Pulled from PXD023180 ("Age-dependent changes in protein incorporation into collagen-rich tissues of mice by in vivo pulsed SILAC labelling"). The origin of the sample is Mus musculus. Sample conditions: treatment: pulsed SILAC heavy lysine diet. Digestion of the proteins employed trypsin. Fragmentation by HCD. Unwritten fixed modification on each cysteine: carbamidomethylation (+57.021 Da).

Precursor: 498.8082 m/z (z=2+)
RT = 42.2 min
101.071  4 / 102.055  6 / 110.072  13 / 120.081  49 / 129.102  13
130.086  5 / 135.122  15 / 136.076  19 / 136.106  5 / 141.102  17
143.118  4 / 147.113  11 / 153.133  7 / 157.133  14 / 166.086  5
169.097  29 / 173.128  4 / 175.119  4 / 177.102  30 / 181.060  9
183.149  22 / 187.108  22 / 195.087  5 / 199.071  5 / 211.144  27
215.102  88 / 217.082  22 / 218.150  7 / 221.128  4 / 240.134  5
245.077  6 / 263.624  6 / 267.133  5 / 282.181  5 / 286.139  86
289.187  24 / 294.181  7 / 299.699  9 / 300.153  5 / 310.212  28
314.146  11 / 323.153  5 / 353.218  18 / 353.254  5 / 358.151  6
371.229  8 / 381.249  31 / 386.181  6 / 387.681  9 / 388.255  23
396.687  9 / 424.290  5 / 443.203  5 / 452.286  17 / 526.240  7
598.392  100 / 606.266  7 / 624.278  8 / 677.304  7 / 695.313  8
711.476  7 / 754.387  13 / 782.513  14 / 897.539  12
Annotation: 147.113 -> y1 +K; 218.150 -> y2 +A; 289.187 -> y3 +A; 388.255 -> y4 +V; 598.392 -> y6 +PI; 299.699 -> y6++; 711.476 -> y7 +I; 782.513 -> y8 +A; 897.539 -> y9 +D; 215.102 -> b2 +VD; 286.139 -> b3 +A; 129.102 -> y1-H2O; 130.086 -> y1-NH3; 371.229 -> y4-NH3; 187.108 -> a2; 183.149 -> IP-CO internal; 211.144 -> IP internal; 282.181 -> AIP internal; 300.153 -> DAI internal; 310.212 -> PIV internal; 381.249 -> PIVA internal; 452.286 -> PIVAA internal
First choice: VDAIPIVAAK 0.99
Molecular formula: C46H81N11O13
Theoretical neutral mass: 995.6015 Da
Share of listed intensity explained: 57%
Protein match: Nebulin (Neb, A0A571BF58)
Location: 3255-3264
Organism: Mus musculus